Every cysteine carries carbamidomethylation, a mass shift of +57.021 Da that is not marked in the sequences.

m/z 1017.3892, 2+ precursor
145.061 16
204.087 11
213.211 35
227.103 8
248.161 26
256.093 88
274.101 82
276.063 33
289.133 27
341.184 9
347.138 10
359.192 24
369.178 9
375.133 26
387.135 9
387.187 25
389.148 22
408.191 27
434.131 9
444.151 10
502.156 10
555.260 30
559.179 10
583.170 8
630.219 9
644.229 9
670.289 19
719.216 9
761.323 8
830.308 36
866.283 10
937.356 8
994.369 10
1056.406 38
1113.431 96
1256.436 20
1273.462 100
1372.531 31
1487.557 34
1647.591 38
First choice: GSEICDVCGPECDFCKT [0.99]
PTMs: only the fixed ones | Molecular formula: C80H124N22O32S4 | Theoretical neutral mass: 2032.7635 Da | Explained intensity: 86% | Protein: Uncharacterized protein (DPMN_036568, A0A9D4M9N4) | Organism: Dreissena polymorpha
Ions assigned: 1273.462 is y(10) | 1113.431 is y(9) | 256.093 is b(3)-H2O | 274.101 is b(3) | 1647.591 is y(13) | 1056.406 is y(8) | 830.308 is y(6) | 1487.557 is y(12) | 276.063 is internal-CD | 1372.531 is y(11) | 555.260 is y(4) | 289.133 is internal-CK | 408.191 is y(3) | 248.161 is y(2) | 375.133 is internal-CDV | 387.187 is b(4) | 359.192 is a(4) | 389.148 is internal-ICD | 1256.436 is y(10)-NH3 | 670.289 is y(5) | 145.061 is b(2) | 502.156 is internal-PECD | 444.151 is internal-CGPE | 369.178 is b(4)-H2O | 644.229 is b(6)-H2O | 387.135 is internal-PEC | 227.103 is internal-PE

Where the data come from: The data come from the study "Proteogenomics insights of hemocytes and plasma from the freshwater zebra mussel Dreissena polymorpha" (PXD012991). Biological source: Dreissena polymorpha. Proteins were subjected to digestion with trypsin. Spectra from Q Exactive.